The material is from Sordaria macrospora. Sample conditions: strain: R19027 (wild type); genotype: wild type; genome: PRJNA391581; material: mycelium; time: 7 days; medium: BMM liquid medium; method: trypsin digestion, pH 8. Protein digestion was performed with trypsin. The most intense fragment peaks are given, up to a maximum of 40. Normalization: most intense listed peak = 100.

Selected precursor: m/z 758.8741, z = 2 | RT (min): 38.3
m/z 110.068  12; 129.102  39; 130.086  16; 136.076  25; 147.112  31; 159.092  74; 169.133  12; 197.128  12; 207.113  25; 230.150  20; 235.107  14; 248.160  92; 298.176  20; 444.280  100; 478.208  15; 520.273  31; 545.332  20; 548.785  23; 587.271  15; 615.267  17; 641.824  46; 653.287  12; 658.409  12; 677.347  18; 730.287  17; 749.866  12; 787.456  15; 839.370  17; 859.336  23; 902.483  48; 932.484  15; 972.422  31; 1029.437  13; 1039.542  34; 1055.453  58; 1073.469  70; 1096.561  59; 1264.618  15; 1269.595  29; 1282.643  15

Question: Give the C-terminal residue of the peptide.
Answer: The residue is lysine (K).

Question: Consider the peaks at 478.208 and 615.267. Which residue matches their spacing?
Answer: Spacing 137.059 -> histidine (H), residue mass 137.059.

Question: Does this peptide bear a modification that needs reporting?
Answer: No modifications to list.

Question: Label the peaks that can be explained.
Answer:
129.102,y1-H2O
130.086,y1-NH3
136.076,Imm-Y
147.112,y1
159.092,Imm-W
169.133,int. PV-CO
197.128,int. PV
207.113,a2
230.150,y2-H2O
235.107,b2
248.160,y2
298.176,int. TPV
444.280,y4
478.208,b4
520.273,y9^2
545.332,y5
548.785,y10^2
587.271,a5
615.267,b5
641.824,y11^2
658.409,y6
677.347,y12^2
730.287,b6
749.866,prec-H2O^2
787.456,y7
859.336,b7
902.483,y8
972.422,b8
1039.542,y9
1055.453,b9-H2O
1073.469,b9
1096.561,y10
1269.595,b11
1282.643,y11

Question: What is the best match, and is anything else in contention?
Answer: YAWGHDELTPVTK (confident, 99%)